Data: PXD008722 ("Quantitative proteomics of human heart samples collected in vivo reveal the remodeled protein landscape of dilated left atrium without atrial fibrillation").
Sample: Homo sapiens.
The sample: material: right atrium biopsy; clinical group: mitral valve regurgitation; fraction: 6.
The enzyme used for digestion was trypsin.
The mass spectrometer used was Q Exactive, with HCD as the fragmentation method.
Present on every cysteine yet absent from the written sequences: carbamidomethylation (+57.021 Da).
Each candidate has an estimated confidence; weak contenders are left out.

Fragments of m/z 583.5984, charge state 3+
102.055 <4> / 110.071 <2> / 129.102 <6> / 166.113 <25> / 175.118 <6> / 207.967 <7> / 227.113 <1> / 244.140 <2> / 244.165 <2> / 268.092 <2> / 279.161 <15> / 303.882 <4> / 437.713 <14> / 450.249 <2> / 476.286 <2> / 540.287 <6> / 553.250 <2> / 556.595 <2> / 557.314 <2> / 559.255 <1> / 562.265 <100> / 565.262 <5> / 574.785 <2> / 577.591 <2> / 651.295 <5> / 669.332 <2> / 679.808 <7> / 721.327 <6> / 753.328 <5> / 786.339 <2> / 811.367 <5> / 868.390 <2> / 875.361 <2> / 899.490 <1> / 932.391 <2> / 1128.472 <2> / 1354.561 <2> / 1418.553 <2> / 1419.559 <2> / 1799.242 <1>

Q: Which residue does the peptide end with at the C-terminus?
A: Arginine (R)

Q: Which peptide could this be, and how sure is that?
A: SRM[Oxidation]GPSGGEGMEPERR
How sure: confident

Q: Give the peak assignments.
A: 562.265 precursor-CH4SO³⁺; 166.113 y2²⁺; 279.161 y4²⁺; 437.713 y7²⁺; 679.808 y13²⁺; 721.327 y14-CH4SO²⁺; 175.118 y1; 540.287 y4-NH3; 811.367 b9-CH4SO; 651.295 y12²⁺; 753.328 y14²⁺; 102.055 Imm-E; 669.332 y5-NH3; 1128.472 b12-CH4SO; 1354.561 b14-CH4SO; 557.314 y4; 875.361 b9; 577.591 precursor-H2O³⁺; 868.390 b10-CH4SO; 932.391 b10; 1419.559 b14 M+1; 1418.553 b14; 244.140 b2; 559.255 y10²⁺; 227.113 b2-NH3

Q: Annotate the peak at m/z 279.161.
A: That peak, m/z 279.161, is y4²⁺: the last 4 residues (PERR), charge 2+.